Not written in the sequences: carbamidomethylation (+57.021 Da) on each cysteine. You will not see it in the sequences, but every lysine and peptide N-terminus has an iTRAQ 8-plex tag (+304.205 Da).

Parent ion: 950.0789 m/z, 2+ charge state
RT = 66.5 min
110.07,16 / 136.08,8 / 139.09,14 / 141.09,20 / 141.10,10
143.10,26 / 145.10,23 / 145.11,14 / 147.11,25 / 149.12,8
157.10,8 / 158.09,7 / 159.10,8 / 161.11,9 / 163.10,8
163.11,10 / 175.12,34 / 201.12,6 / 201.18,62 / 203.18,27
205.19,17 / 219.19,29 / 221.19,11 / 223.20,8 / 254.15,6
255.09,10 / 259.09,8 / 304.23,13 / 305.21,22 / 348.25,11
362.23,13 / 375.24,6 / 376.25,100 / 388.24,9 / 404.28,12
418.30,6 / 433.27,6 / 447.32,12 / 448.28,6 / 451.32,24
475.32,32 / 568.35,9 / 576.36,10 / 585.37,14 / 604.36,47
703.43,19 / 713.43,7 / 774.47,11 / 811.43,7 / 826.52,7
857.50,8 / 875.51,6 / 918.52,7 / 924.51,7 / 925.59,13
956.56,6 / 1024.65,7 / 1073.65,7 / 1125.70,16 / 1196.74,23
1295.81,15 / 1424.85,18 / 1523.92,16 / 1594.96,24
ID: unassigned
Precursor neutral mass: 1898.143 Da

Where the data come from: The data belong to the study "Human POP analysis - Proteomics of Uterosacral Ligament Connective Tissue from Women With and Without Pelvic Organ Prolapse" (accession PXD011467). Source species: Homo sapiens. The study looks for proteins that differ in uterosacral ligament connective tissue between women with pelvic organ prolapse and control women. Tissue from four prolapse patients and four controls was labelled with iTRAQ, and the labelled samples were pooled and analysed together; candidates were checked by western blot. Tissue ground in liquid nitrogen, extracted in SDS/DTT/Tris buffer at 95 °C with sonication, tryptic digestion, iTRAQ labelling, LC-MS/MS on a Q Exactive. Conditions of this sample: material: uterosacral ligament connective tissue. For digestion, trypsin was used. Recorded on Q Exactive.